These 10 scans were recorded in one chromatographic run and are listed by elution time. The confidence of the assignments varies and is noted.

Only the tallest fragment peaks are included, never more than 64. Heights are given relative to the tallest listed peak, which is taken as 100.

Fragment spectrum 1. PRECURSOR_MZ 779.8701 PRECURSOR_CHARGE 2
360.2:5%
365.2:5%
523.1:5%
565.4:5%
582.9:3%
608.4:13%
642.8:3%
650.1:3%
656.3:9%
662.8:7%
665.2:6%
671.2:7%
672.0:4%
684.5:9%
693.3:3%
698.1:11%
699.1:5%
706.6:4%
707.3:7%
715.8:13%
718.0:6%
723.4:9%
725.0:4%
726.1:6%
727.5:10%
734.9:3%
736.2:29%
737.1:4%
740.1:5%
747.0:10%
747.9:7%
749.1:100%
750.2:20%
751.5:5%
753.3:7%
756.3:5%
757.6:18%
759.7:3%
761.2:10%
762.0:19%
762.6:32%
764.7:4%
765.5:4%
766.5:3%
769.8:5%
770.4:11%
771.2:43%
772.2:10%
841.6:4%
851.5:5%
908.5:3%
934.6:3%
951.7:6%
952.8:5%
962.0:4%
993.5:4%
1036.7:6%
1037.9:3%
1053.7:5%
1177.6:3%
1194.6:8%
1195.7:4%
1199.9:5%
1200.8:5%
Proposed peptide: C(cam)AQYK(cam)KDGADFAK
Match confidence: 0.35
Next best: C(cam)AQYKK(cam)DGADFAK, 0.35; other, 0.30
Peak assignments (first sequence): 360.2 is b(3), 365.2 is y(3), 608.4 is y(6), 723.4 is y(7), 771.2 is precursor-H2O 2+, 851.5 is y(8), 934.6 is b(7)-NH3, 951.7 is b(7), 952.8 is b(7) 13C, 1036.7 is y(9), 1037.9 is y(9) 13C, 1177.6 is b(10)-NH3, 1194.6 is b(10), 1195.7 is b(10) 13C

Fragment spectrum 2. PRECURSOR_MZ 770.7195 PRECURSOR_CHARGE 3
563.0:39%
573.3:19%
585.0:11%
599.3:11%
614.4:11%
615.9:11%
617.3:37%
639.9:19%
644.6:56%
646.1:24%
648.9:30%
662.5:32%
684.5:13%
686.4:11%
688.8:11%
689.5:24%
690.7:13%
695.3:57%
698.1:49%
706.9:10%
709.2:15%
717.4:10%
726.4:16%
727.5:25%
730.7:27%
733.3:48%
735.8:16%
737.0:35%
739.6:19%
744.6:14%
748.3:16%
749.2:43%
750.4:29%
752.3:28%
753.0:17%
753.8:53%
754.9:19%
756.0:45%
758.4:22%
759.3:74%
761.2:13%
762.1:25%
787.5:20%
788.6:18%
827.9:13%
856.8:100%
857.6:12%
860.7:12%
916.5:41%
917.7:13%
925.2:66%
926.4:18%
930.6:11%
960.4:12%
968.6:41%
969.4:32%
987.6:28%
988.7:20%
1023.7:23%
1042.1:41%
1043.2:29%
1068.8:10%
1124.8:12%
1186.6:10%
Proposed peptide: unassigned

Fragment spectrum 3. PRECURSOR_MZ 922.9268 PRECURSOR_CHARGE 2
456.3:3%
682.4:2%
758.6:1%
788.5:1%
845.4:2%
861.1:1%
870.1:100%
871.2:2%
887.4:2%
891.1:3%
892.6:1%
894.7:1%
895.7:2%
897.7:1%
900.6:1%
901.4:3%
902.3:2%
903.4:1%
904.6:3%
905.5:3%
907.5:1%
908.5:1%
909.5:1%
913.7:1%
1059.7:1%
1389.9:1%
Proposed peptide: (cam)-PDSWDKDVYPEPPSR
Match confidence: 0.35
Next best: other, 0.65
Peak assignments: 456.3 is y(4), 682.4 is y(6), 845.4 is y(7), 901.4 is b(7), 902.3 is b(7) 13C

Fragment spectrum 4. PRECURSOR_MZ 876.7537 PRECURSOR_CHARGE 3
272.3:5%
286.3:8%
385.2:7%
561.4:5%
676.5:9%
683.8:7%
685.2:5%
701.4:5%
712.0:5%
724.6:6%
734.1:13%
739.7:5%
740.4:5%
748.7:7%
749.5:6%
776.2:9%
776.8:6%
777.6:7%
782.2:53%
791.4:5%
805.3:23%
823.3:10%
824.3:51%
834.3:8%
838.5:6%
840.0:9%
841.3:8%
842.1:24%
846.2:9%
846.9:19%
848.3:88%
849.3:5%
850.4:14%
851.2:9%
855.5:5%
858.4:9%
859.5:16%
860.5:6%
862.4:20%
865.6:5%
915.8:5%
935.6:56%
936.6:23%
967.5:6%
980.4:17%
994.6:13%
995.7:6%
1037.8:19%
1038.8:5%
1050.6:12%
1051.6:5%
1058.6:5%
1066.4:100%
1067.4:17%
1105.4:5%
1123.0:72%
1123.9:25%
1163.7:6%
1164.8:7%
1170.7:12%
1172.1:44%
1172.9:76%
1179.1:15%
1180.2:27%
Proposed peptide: WVVIGDENYGEGSSREH(cam)AALEPR
Match confidence: 0.55
Next best: WVVIGDENYGEGSSREHAALE(cam)PR, 0.15; other, 0.30
Peak assignments (first sequence): 272.3 is y(2), 286.3 is b(2), 385.2 is b(3), 683.8 is y(12) 2+, 776.8 is y(14) 2+, 782.2 is y(21) 3+, 850.4 is y(7), 858.4 is y(15) 2+, 915.8 is y(16) 2+, 980.4 is y(17) 2+, 1037.8 is y(18) 2+, 1066.4 is y(19) 2+, 1123.0 is y(20) 2+, 1172.1 is y(21) 2+, 1179.1 is b(21) 2+

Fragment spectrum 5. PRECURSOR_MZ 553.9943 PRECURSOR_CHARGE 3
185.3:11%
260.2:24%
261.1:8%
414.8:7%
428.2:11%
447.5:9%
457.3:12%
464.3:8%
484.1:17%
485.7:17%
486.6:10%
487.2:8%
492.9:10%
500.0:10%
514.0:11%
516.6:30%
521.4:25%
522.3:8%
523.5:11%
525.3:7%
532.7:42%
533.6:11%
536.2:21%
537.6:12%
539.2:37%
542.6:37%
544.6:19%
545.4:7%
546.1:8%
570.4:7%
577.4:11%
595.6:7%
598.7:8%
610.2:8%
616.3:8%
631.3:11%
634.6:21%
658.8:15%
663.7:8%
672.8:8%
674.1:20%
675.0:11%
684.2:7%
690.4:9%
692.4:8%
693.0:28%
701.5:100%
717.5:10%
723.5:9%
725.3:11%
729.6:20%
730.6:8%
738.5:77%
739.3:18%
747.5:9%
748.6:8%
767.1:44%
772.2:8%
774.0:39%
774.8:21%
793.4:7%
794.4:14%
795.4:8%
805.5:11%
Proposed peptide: LAEKEK(cam)VDLLFLGK
Match confidence: 0.35
Next best: LAEK(cam)EKVDLLFLGK, 0.30; LAEKE(cam)KVDLLFLGK, 0.10; other, 0.25
Peak assignments (first sequence): 185.3 is b(2), 428.2 is b(7) 2+, 464.3 is y(4), 485.7 is b(8) 2+, 542.6 is b(9) 2+, 577.4 is y(5), 610.2 is y(10) 2+, 674.1 is y(11) 2+, 690.4 is y(6), 738.5 is y(12) 2+, 774.0 is y(13) 2+, 805.5 is y(7)

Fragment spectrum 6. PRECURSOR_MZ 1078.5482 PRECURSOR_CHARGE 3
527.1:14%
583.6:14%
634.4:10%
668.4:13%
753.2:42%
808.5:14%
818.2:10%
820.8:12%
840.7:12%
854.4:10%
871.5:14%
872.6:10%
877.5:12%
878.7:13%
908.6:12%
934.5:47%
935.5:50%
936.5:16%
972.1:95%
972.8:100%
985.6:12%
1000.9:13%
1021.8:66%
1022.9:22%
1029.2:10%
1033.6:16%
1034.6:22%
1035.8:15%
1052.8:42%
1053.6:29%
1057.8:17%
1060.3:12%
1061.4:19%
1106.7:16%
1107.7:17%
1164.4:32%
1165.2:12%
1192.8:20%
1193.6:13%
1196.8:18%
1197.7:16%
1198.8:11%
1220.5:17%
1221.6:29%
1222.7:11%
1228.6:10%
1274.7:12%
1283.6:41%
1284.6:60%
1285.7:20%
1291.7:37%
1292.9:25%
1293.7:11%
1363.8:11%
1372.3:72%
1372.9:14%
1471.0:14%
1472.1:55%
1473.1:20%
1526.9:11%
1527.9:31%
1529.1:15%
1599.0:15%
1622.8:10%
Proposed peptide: (cam)-YASIC(cam)QQNGIVPIVEPEILPDGDHDLKR
Match confidence: 0.35
Next best: other, 0.65
Peak assignments: 527.1 is y(9) 2+, 583.6 is y(10) 2+, 668.4 is y(5), 753.2 is y(13) 2+, 840.7 is y(7), 908.6 is b(7), 972.1 is y(17) 2+, 1021.8 is y(18) 2+, 1052.8 is y(9), 1192.8 is b(10), 1291.7 is b(11) or y(23) 2+, 1472.1 is y(26) 2+

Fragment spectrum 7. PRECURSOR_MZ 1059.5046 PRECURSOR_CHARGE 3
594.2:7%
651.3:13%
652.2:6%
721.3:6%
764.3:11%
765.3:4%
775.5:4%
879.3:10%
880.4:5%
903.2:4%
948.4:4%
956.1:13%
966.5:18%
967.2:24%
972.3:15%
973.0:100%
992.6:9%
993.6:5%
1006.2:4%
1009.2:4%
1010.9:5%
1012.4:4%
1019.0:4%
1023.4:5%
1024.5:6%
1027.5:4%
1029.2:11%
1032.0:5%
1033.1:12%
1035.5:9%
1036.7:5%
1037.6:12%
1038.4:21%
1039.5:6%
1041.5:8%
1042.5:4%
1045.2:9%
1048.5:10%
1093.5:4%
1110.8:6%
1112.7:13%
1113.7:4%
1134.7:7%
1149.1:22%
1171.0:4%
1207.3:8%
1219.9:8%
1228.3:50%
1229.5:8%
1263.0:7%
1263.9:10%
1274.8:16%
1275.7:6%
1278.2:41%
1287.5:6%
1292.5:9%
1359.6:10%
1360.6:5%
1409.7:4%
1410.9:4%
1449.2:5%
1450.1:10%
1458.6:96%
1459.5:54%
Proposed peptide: unassigned

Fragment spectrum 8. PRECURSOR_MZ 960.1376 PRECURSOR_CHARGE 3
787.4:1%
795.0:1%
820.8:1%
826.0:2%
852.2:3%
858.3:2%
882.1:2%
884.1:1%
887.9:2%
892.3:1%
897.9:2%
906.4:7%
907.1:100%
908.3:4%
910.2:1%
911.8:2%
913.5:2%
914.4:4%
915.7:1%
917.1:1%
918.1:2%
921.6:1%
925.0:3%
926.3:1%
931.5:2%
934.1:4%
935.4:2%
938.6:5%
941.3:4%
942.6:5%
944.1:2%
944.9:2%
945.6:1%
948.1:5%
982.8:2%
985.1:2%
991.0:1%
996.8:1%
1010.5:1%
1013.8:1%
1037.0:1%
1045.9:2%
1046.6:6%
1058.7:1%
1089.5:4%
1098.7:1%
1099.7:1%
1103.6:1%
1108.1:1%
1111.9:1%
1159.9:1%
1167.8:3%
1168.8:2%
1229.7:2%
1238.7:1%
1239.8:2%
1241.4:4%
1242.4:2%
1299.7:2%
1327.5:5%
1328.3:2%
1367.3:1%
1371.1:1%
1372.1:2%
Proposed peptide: HSGDFGADAQGAMSK(cm)ALELFRNDIAAK
Match confidence: 0.30
Next best: other, 0.70
Peak assignments: 852.2 is b(17) 2+, 907.1 is b(18)-H2O 2+

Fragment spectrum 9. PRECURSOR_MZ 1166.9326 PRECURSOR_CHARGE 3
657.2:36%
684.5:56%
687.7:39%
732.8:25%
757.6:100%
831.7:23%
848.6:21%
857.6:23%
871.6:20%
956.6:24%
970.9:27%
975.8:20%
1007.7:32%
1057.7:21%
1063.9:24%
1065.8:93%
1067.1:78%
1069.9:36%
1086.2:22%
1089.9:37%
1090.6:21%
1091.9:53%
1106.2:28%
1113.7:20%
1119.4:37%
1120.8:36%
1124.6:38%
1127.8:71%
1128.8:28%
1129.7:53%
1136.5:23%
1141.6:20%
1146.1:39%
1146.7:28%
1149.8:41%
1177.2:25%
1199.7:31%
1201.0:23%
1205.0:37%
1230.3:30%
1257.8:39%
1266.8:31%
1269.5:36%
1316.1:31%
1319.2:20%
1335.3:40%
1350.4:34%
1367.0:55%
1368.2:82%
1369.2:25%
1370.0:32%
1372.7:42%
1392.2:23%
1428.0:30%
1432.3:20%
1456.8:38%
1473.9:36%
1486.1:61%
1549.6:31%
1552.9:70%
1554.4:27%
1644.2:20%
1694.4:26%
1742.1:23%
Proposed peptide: DVLFLKDC(cam)VGPEVENAC(cam)ANPAAGTVILLEN(deam)LR
Match confidence: 0.40
Next best: DVLFLKDC(cam)VGPEVENAC(cam)ANPAAGTVILLENLR at M+1, 0.05; other, 0.55
Peak assignments (first sequence): 684.5 is y(13) 2+, 687.7 is b(12) 2+, 831.7 is b(7), 871.6 is y(7), 1057.7 is b(19)-H2O 2+, 1063.9 is y(20) 2+, 1106.2 is b(20)-H2O 2+, 1141.6 is b(21)-H2O 2+, 1199.7 is y(11), 1205.0 is y(23) 2+, 1392.2 is y(26) 2+, 1428.0 is b(27) 2+, 1552.9 is y(15)

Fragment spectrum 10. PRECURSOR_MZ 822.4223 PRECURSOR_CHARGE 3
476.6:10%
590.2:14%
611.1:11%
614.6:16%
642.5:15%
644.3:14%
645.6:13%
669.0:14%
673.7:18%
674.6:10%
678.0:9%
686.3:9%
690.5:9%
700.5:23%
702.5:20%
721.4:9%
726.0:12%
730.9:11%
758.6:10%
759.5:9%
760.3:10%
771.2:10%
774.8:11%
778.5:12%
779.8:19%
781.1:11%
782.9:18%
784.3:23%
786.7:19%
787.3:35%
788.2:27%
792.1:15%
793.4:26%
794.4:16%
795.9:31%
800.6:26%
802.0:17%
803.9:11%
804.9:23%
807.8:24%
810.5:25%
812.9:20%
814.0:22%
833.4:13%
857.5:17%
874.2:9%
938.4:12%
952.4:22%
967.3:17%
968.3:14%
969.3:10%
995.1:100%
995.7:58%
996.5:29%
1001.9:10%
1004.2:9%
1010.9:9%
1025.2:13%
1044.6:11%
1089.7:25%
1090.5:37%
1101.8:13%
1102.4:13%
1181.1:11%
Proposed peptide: DFNVGGYIQAVLDRNLAEN(deam)ISR
Match confidence: 0.80
Next best: DFNVGGYIQAVLDRN(deam)LAENISR, 0.10
Peak assignments (first sequence): 590.2 is b(6), 690.5 is y(6), 774.8 is b(14) 2+, 800.6 is y(14) 2+, 967.3 is y(17) 2+, 995.7 is y(18) 2+, 1102.4 is y(20) 2+ or b(20) 2+

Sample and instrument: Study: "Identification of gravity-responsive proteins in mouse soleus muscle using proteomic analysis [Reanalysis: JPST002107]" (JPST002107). Sample source (organism): Mus musculus. Enzymatic digestion was performed using trypsin. Mass spectrometer LTQ Orbitrap Elite, fragmentation CID. MS2 resolution: low (0.5 m/z tolerance).